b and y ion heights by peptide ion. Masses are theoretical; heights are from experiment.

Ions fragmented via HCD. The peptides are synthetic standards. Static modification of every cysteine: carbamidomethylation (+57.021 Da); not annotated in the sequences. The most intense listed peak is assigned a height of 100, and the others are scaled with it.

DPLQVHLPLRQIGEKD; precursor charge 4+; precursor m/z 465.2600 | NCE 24
* 134.045:3 y1
* 213.087:11 b2
* 262.140:2 y2
* 281.148:1 y5++
* 326.171:4 b3
* 345.682:9 b6++
* 352.533:7 y9+++
* 390.228:3 y10+++
* 390.565:4 b10+++
* 402.224:6 b7++
* 423.227:1 y7++
* 433.251:1 b11+++
* 435.914:7 y11+++
* 448.204:2 y4
* 454.230:3 b4
* 468.937:15 y12+++
* 479.769:1 y8++
* 511.623:27 y13+++
* 528.296:73 y9++
* 532.967:1 b14+++
* 549.318:100 y14+++
* 553.298:3 b5
* 575.665:1 b15+++
* 581.669:19 y15+++
* 584.838:12 y10++
* 585.343:7 b10++
* 653.367:8 y11++
* 690.357:9 b6
* 702.902:7 y12++
* 766.931:2 y13++
* 798.946:2 b14++
* 803.441:1 b7
* 1055.584:1 y9

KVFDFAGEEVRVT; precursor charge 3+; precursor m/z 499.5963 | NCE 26
* 120.066:20 y1
* 219.134:5 y2
* 228.171:4 b2
* 237.655:2 y4++
* 245.637:1 b4++
* 302.177:4 y5++
* 319.171:3 b5++
* 354.689:17 b6++
* 366.698:4 y6++
* 375.235:43 y3
* 375.239:43 b3
* 383.200:7 b7++
* 395.209:10 y7++
* 430.727:4 y8++
* 447.721:3 b8++
* 474.303:75 y4
* 490.266:33 b4
* 504.261:1 y9++
* 512.243:1 b9++
* 603.346:100 y5
* 635.309:1 y11++
* 637.334:83 b5
* 639.828:14 b11++
* 689.362:8 b12++
* 708.372:34 b6
* 732.389:19 y6
* 765.393:28 b7
* 789.410:63 y7
* 860.447:4 y8
* 894.436:14 b8
* 1023.478:5 b9
* 1122.543:1 y10
* 1122.547:1 b10

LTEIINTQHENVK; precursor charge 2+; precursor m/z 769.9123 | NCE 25
* 147.113:43 y1
* 215.139:22 b2
* 246.181:13 y2
* 344.182:63 b3
* 360.224:14 y3
* 457.266:69 b4
* 489.267:9 y4
* 541.783:11 y9++
* 570.350:21 b5
* 598.325:36 y10++
* 626.326:36 y5
* 647.325:9 b11++
* 662.846:70 y11++
* 696.859:9 b12++
* 713.370:45 y12++
* 754.384:18 y6
* 855.432:36 y7
* 969.475:100 y8
* 1050.558:11 b9
* 1082.559:93 y9
* 1179.600:15 b10
* 1195.643:22 y10
* 1324.686:19 y11
* 1392.712:17 b12

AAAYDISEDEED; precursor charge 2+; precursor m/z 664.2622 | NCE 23
* 134.045:51 y1
* 143.081:10 b2
* 214.119:23 b3
* 263.087:35 y2
* 377.182:10 b4
* 392.130:7 y3
* 492.209:46 b5
* 507.157:23 y4
* 605.293:100 b6
* 636.200:11 y5
* 692.325:13 b7
* 723.232:96 y6
* 821.368:11 b8
* 836.316:11 y7
* 936.395:22 b9
* 951.343:7 y8
* 1065.437:42 b10
* 1114.406:7 y9
* 1194.480:26 b11

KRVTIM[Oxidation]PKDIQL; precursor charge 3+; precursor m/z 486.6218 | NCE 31
* 132.102:62 y1
* 260.160:3 y2
* 285.203:3 b2
* 299.705:5 b5++
* 357.213:1 y6++
* 373.223:15 b6++
* 384.272:3 b3
* 421.749:4 b7++
* 485.319:7 b4
* 485.797:12 b8++
* 543.310:100 b9++
* 599.852:78 b10++
* 663.882:37 b11++
* 665.382:3 y11++
* 713.419:15 y6
* 745.439:65 b6
* 842.492:4 b7
* 1085.614:3 b9

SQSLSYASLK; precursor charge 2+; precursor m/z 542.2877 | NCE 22
* 147.113:2 y1
* 216.098:82 b2
* 260.197:2 y2
* 303.130:13 b3
* 347.229:4 y3
* 416.214:3 b4
* 418.266:3 y4
* 434.742:1 y8++
* 498.772:3 y9++
* 503.246:1 b5
* 581.329:8 y5
* 666.309:1 b6
* 668.361:26 y6
* 737.346:1 b7
* 781.445:18 y7
* 824.378:1 b8
* 868.477:100 y8
* 937.463:1 b9
* 996.536:1 y9

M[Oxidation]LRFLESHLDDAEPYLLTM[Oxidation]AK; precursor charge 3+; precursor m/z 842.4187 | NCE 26
* 147.113:15 y1
* 218.150:4 y2
* 261.127:4 b2
* 365.185:4 y3
* 466.233:10 y4
* 476.762:5 y8++
* 515.761:41 b8++
* 572.303:22 b9++
* 579.317:12 y5
* 629.816:22 b10++
* 687.330:46 b11++
* 692.401:9 y6
* 722.848:32 b12++
* 787.369:100 b13++
* 806.423:22 b6
* 835.896:3 b14++
* 855.464:5 y7
* 860.417:12 y15++
* 893.455:10 b7
* 917.427:6 b15++
* 952.517:65 y8
* 1030.511:14 b17++
* 1030.514:14 b8
* 1081.560:11 y9
* 1152.597:12 y10
* 1267.624:4 y11
* 1382.651:12 y12
* 1495.735:4 y13

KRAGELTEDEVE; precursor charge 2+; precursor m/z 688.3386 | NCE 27
* 148.060:16 y1
* 247.129:24 y2
* 285.203:2 b2
* 328.198:1 b6++
* 356.240:1 b3
* 376.171:3 y3
* 378.722:1 b7++
* 413.262:1 b4
* 443.243:3 b8++
* 491.198:2 y4
* 500.757:28 b9++
* 542.305:5 b5
* 565.278:93 b10++
* 614.812:100 b11++
* 620.241:1 y5
* 655.389:8 b6
* 721.289:1 y6
* 756.436:4 b7
* 834.373:1 y7
* 885.479:8 b8
* 1000.506:9 b9
* 1091.474:1 y10
* 1129.548:22 b10
* 1228.617:4 b11
* 1247.575:1 y11

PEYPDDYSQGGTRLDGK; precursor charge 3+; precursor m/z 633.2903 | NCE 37
* 147.113:44 y1
* 204.134:34 y2
* 227.103:100 b2
* 390.166:21 b3
* 591.299:15 y11++
* 648.813:5 y12++
* 717.273:11 b6
* 754.852:23 y14++
* 803.437:50 y8
* 836.384:6 y15++
* 931.496:21 y9
* 1018.528:28 y10
* 1181.591:14 y11
* 1296.618:6 y12
* 1411.645:6 y13